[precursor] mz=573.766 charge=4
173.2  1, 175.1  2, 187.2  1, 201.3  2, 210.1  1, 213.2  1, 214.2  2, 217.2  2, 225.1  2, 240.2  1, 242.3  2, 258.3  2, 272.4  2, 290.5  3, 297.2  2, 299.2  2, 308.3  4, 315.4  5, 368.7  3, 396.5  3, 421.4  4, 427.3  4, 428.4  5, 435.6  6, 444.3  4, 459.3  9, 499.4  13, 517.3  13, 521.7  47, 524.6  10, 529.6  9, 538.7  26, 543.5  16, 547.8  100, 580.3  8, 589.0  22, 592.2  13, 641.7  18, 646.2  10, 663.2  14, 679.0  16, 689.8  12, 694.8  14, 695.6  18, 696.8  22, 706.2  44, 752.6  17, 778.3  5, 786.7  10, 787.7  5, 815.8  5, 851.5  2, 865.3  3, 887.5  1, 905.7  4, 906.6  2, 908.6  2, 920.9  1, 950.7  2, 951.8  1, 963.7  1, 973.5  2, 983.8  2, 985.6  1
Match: ATATVPDSSGGGGGGSGASQTGAANTR
P(correct): 90%
Theoretical neutral mass: 2291.0374 Da | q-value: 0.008
Peak annotations: {"517.3": "y11 2+", "529.6": "b13 2+", "580.3": "y13-H2O 2+", "589.0": "y6 or y13 2+", "646.2": "y15 2+"}

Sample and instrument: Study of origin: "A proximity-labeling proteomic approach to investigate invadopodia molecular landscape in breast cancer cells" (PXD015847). The sample under study is from Homo sapiens. The sample: strain: MDA-MB-231; material: cells; extract: avidin pulldown of biotinylated proteins. enzyme=trypsin. Instrument: LTQ Orbitrap Velos. Fragment masses are of low resolution, good to about 0.5 m/z.